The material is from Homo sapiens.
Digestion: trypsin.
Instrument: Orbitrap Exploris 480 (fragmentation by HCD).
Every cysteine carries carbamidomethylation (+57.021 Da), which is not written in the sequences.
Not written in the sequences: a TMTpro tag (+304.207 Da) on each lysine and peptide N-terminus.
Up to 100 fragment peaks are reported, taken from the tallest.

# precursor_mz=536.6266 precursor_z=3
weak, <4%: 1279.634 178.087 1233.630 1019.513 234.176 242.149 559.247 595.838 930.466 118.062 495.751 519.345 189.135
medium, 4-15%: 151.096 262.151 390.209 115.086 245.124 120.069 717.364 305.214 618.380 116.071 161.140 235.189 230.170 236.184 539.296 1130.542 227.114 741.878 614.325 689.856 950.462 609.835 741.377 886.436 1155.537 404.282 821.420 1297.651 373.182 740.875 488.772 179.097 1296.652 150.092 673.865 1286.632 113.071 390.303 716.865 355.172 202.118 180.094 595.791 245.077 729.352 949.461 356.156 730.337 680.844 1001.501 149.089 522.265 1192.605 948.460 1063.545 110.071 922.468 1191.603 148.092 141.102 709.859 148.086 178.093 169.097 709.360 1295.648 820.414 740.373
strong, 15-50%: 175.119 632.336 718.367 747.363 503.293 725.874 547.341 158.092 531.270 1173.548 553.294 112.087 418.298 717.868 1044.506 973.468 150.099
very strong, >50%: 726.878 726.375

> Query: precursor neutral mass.
Evaluating 3 × (m/z − 1.00728) gives 1606.858 Da.

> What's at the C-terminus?
R = arginine.

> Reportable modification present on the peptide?
The answer is no.

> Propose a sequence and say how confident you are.
LEASRDELQSR
Estimated probability: 99%

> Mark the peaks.
175.12 y1
262.15 y2
390.21 y3
503.29 y4
632.34 y5
747.36 y6
495.75 y8(2+)
531.27 y9(2+)
595.79 y10(2+)
418.30 b1
547.34 b2
618.38 b3
488.77 b6(2+)
553.29 b7(2+)
609.84 b8(2+)
673.87 b9(2+)
158.09 y1-NH3
245.12 y2-NH3
373.18 y3-NH3
614.33 y5-H2O
729.35 y6-H2O
730.34 y6-NH3
886.44 y7-NH3
973.47 y8-NH3
1044.51 y9-NH3
522.27 y9-H2O(2+)
1173.55 y10-NH3
390.30 a1
519.35 a2
242.15 internal LQ
245.08 internal DE
112.09 immonium R-NH3
305.21 intact tag

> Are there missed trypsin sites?
No cut occurred after R5, so the count is 1.